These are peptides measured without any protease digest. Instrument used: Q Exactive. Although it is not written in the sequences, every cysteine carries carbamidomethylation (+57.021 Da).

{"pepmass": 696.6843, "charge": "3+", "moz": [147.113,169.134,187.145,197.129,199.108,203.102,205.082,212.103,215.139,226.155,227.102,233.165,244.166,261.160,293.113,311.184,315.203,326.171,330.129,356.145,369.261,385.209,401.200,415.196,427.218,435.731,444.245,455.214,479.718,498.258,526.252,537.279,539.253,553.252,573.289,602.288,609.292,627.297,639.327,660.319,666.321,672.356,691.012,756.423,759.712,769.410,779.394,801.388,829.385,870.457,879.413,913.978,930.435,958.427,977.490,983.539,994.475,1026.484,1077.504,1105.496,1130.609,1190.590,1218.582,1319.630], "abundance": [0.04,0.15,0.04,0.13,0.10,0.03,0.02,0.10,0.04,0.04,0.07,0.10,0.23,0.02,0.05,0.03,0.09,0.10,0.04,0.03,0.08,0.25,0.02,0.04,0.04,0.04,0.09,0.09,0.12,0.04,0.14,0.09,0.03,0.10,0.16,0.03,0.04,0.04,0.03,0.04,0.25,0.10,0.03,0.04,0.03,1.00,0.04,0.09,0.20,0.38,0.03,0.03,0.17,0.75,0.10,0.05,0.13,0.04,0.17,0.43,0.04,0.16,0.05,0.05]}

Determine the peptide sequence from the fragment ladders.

The precursor ion at m/z 696.6843 carries charge 3+, so its neutral mass is 2087.031 Da.

y series, read from the C-terminus, starting from water plus a proton (19.018):
y1 147.113: +128.095 = K
y2 244.166: +97.053 = P
y3 315.203: +71.037 = A
y4 444.245: +129.042 = E
y5 573.289: +129.044 = E
y6 672.356: +99.067 = V
y7 769.410: +97.054 = P
y8 870.457: +101.047 = T
y9 983.539: +113.082 = L/I
y10 1130.609: +147.070 = F
From the last y ion to the whole peptide (MH+): 957.43 = a gap of unknown composition

b ladder, read from the N-terminal end, beginning with a proton (1.007):
b ion 311.184: +310.177 = a gap of unknown composition
b ion 537.279: +226.095 = possibly E + P (order not shown)
b ion 666.321: +129.042 = E
b ion 829.385: +163.064 = Y
b ion 958.427: +129.042 = E
b ion 1105.496: +147.069 = F
b ion 1218.582: +113.086 = L/I
b ion 1319.630: +101.048 = T

Sequence with mass gaps: (310.177 Da)(226.095 Da)EYEFLTPVEEAPK. L = Leu or Ile.

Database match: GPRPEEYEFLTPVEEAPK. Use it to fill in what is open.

The gap of 310.177 is GPR, calculated 310.175.
The gap of 226.095 is PE, calculated 226.095.
Peptide mass: 2087.021 Da (calculated).

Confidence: 0.99
Annotation:
147.113 y1
169.134 int(PV-CO)
187.145 int(LT-CO)
197.129 int(PV)
199.108 int(TP)
215.139 int(LT)
226.155 y2-H2O
227.102 int(PE)
233.165 int(FL-CO)
244.166 y2
261.160 int(FL)
293.113 int(EY)
311.184 b3
315.203 y3
326.171 int(PVE)
330.129 int(EEA)
356.145 int(PEE)
385.209 y7^2
415.196 b7^2
427.218 y4-NH3
435.731 y8^2
444.245 y4
455.214 int(PVEE)
479.718 b8^2
526.252 int(PVEEA)
537.279 b5
553.252 b9^2
573.289 y5
660.319 b11^2
666.321 b6
672.356 y6
691.012 prec-NH3^3
769.410 y7
801.388 a7
829.385 b7
870.457 y8
930.435 a8
958.427 b8
983.539 y9
1077.504 a9
1105.496 b9
1130.609 y10
1190.590 a10
1218.582 b10
1319.630 b11